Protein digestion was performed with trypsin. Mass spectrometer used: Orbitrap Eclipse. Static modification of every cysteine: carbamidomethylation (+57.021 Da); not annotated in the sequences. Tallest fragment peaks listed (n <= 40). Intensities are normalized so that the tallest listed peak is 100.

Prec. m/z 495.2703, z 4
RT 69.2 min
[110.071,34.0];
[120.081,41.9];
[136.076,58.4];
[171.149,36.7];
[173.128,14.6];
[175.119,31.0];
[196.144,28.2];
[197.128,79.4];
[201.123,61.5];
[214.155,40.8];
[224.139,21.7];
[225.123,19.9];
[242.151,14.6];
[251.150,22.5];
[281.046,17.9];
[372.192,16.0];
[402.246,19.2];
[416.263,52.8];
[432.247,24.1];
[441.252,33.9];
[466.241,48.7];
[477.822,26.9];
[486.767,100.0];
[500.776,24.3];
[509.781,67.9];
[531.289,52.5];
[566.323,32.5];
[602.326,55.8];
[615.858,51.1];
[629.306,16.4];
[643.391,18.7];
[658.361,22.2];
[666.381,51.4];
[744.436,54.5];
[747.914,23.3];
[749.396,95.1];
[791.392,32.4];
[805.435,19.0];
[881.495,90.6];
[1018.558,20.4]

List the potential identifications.
QLGANYTVLHHTQLLNR
Confidence in the match: confident

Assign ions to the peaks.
{"110.07": "immonium H", "136.08": "immonium Y", "173.13": "TV-CO internal", "175.12": "y1", "201.12": "TV internal", "214.16": "a2", "224.14": "b2-H2O", "225.12": "b2-NH3", "242.15": "b2", "251.15": "LH internal", "402.25": "y3", "432.25": "y7-H2O++", "441.25": "y7++", "466.24": "b5-H2O", "500.78": "y8-H2O++", "509.78": "y8++", "566.32": "y9++", "615.86": "y10++", "629.31": "b6-H2O", "643.39": "y5", "666.38": "y11++", "744.44": "y6", "747.91": "y12++", "881.50": "y7", "1018.56": "y8"}